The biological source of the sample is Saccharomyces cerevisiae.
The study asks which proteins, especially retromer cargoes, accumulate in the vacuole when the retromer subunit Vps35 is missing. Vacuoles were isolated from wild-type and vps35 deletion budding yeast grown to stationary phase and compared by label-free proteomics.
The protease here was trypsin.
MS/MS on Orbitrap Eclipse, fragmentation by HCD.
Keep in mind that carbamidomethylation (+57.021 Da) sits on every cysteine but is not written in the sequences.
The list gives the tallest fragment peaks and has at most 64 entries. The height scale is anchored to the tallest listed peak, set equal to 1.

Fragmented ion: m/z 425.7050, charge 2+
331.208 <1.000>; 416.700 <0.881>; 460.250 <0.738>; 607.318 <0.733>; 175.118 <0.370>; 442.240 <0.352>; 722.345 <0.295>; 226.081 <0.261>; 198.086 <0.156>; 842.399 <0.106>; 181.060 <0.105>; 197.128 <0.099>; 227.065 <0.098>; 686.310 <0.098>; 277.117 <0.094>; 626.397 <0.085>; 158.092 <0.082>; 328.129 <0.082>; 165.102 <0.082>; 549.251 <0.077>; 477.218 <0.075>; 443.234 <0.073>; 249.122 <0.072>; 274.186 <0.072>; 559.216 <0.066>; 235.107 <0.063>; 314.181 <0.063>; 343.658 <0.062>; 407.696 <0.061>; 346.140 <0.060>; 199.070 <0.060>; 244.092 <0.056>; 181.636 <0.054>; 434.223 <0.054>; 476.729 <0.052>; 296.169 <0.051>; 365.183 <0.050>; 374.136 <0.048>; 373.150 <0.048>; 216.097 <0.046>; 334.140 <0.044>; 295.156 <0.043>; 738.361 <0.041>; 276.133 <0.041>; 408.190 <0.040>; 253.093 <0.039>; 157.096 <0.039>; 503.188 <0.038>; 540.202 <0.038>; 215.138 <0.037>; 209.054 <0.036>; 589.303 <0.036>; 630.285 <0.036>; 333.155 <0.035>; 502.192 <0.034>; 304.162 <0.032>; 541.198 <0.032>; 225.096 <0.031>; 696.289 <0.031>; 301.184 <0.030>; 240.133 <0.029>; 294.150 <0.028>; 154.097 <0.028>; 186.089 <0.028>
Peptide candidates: {"QDFEGVR": "very high, 99%"}
Modified residues: none
Precursor error: -3.1 ppm
Bond coverage: 6 of 6
Source protein: V-type proton ATPase subunit d (VMA6, P32366)
Position in protein: 260-266
Taxon: Saccharomyces cerevisiae
Observed mass: 849.395 Da
Cleavage: one end was not made by the enzyme
Matched peaks: 175.118: y1, 274.186: y2, 331.208: y3, 460.250: y4, 607.318: y5, 304.162: y5^2, 722.345: y6, 244.092: b2, 158.092: y1-17, 314.181: y3-17, 442.240: y4-18, 589.303: y5-18, 295.156: y5-18^2, 226.081: b2-18, 227.065: b2-17, 373.150: b3-18, 374.136: b3-17, 502.192: b4-18, 559.216: b5-18, 216.097: a2, 416.700: prec-18^2, 157.096: internal GV, 249.122: internal FE-28, 277.117: internal FE, 334.140: internal FEG